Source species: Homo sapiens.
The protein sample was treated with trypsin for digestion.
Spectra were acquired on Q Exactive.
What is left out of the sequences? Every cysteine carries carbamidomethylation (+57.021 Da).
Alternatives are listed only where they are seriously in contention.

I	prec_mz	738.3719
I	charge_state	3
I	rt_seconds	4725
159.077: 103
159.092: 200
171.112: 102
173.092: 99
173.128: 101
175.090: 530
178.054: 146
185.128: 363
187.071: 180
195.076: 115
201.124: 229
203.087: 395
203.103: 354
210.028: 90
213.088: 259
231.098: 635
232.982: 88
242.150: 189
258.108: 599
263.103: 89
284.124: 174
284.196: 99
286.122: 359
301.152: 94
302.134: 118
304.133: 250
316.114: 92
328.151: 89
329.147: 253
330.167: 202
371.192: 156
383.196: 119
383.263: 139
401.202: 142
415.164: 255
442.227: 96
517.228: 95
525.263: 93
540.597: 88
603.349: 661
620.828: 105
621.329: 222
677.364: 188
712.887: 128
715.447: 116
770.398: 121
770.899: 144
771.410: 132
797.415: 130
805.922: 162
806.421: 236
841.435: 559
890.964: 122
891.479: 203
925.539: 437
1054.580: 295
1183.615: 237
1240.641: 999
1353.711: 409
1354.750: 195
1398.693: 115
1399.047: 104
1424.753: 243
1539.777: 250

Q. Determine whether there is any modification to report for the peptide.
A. Yes. Reportable: a heavy SILAC label on K15 and a heavy SILAC label on R20.

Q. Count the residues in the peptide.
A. It has 20 residues.

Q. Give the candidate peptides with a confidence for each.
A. MATEVAADALGEEWK(+8)GYVVR(+10)
Confidence: firm

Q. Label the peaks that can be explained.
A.
- y1, 185.128
- y2, 284.196
- y3, 383.263
- y5, 603.349
- y7, 925.539
- y8, 1054.580
- y9, 1183.615
- y10, 1240.641
- y10^2, 620.828
- y11, 1353.711
- y11^2, 677.364
- y12, 1424.753
- y12^2, 712.887
- y13, 1539.777
- y13^2, 770.398
- y14^2, 805.922
- y15^2, 841.435
- y16^2, 890.964
- b2, 203.087
- b3, 304.133
- y14-17^2, 797.415
- b3-18, 286.122
- b4-18, 415.164
- a2, 175.090
- int(AD-28), 159.077
- int(VA), 171.112
- int(AT), 173.092
- int(AD), 187.071
- int(TE-28), 203.103
- int(TE-18), 213.088
- int(TE), 231.098
- int(VAA), 242.150
- int(AAD), 258.108
- int(ATE-18), 284.124
- int(ATE), 302.134
- int(GEE), 316.114
- int(AADA), 329.147
- int(TEV), 330.167
- int(EVAA), 371.192
- int(ATEV), 401.202
- immonium W, 159.092
- y13^2 isotope, 770.899
- y14^2 isotope, 806.421

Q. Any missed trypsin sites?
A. None were missed.